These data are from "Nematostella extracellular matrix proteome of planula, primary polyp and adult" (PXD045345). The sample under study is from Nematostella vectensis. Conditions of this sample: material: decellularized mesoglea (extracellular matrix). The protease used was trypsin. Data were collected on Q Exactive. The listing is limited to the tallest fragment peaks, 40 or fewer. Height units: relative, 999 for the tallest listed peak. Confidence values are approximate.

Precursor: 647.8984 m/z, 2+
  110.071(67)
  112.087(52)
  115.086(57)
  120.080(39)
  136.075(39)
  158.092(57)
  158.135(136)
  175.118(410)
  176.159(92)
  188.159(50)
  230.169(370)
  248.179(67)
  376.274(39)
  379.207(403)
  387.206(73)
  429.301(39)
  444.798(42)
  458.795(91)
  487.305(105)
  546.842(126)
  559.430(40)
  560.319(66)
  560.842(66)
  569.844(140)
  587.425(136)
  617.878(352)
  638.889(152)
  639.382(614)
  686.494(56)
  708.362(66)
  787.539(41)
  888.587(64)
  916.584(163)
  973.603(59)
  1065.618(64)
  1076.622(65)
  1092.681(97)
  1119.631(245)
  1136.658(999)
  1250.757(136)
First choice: [+229.1629]-K[+229.1629]VTEGFR, firm
Chemical formula: C53[13C]8H101N13[15N]2O15; Calculated mass: 1293.7811 Da; Mass error: +0.9 ppm; Explained intensity: 50%; Backbone bonds with an ion: 6 of 6; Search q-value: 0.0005; Species: Nematostella vectensis; Measured neutral mass: 1293.782 Da
Peaks accounted for: 639.382 [parent-NH3++], 175.118 [y1], 379.207 [y3], 230.169 [tag ion], 916.584 [b4], 638.889 [parent-H2O++], 587.425 [b1], 487.305 [b5++], 458.795 [b4++], 708.362 [y6], 560.842 [b6++], 888.587 [a4], 973.603 [b5], 158.092 [y1-NH3], 686.494 [b2], 112.087 [R-NH3 immonium], 787.539 [b3], 559.430 [a1], 120.080 [F immonium]